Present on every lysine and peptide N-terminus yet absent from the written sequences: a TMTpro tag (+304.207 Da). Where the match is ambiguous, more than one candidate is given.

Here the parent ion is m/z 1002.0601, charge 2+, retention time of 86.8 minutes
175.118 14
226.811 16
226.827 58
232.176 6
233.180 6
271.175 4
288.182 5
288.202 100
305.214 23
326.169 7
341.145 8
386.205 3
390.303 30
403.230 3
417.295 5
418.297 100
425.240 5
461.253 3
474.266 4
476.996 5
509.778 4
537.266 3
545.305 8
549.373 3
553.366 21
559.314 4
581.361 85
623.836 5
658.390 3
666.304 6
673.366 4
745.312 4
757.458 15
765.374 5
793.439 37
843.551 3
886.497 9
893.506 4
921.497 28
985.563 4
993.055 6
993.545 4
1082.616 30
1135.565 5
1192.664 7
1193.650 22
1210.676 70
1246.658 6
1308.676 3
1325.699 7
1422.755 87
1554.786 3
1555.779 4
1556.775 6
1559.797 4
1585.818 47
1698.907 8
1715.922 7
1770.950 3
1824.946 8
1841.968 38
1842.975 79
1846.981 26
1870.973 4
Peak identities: 175.12 = y1, 271.18 = y2-NH3, 288.20 = y2, 305.21 = tag ion, 326.17 = internal-PVE, 341.15 = internal-PDQ, 386.21 = y3-NH3, 390.30 = a1, 403.23 = y3, 418.30 = b1, 425.24 = internal-PVEV, 474.27 = y4, 537.27 = internal-PDQPV, 545.31 = y5, 553.37 = a2, 581.36 = b2, 658.39 = y6, 666.30 = internal-PDQPVE, 757.46 = y7, 793.44 = b4, 886.50 = y8, 893.51 = a5, 921.50 = b5, 985.56 = y9, 993.06 = precursor-H2O++, 993.55 = precursor-NH3++, 1082.62 = y10, 1192.66 = y11-H2O, 1193.65 = y11-NH3, 1210.68 = y11, 1246.66 = b8, 1308.68 = y12-NH3, 1325.70 = y12, 1422.76 = y13, 1585.82 = y14, 1715.92 = b13
Shortlist:
1. LYPDQPVEVLAADLR [confident]
Theoretical neutral mass: 2002.1060 Da
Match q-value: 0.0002
Precursor neutral mass: 2002.106 Da

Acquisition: Proteolytic enzyme: trypsin. The instrument in this experiment was Orbitrap Fusion Lumos.